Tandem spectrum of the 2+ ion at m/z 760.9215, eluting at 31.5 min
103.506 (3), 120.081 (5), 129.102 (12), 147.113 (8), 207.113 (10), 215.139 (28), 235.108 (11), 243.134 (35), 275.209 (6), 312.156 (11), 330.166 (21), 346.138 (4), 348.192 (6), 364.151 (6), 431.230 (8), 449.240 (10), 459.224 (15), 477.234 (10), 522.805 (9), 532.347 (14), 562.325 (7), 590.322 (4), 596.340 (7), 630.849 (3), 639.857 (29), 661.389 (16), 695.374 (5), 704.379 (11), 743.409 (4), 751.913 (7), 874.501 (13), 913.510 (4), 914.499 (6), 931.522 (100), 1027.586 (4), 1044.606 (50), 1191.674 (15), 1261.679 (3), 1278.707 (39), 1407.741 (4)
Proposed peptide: LESFLGNVEGSLKK
Match confidence: 0.99
Calculated monoisotopic mass: 1519.8246 Da
Bond coverage: 10 of 13
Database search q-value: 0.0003
From protein: Histone family protein DNA-binding protein (Celly_3180, F0REI2)
Species: Cellulophaga lytica
Measured neutral mass: 1519.828 Da
Specificity: one end was not made by the enzyme
Residues the ladder does not order: N7-V8, G10-L12
Matched peaks: 931.522 is y9, 1044.606 is y10, 1278.707 is y12, 243.134 is b2, 639.857 is y12^2+, 215.139 is a2, 330.166 is b3, 661.389 is y6, 1191.674 is y11, 459.224 is b4-18, 532.347 is y5, 874.501 is y8, 129.102 is y1-18, 312.156 is b3-18, 704.379 is y13^2+, 235.108 is int(SF), 477.234 is b4, 449.240 is a4, 207.113 is int(SF-28), 522.805 is y10^2+, 147.113 is y1, 596.340 is y11^2+, 751.913 is parent-18^2+, 562.325 is a5, 914.499 is y9-17, 348.192 is int(SFL), 364.151 is int(ESF), 275.209 is y2, 120.081 is imm F, 695.374 is y13-18^2+, 346.138 is int(ESF-18), 1027.586 is y10-17, 913.510 is y9-18, 590.322 is b5, 1407.741 is y13, 1261.679 is y12-17, 630.849 is y12-18^2+

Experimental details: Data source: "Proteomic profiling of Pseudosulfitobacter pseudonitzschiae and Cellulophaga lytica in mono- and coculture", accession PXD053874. The study's record names Cellulophaga lytica and Pseudosulfitobacter pseudonitzschiae. Peptides were produced with trypsin as the protease. The peptide ions were fragmented by HCD; the mass spectrometer was Orbitrap Exploris 480.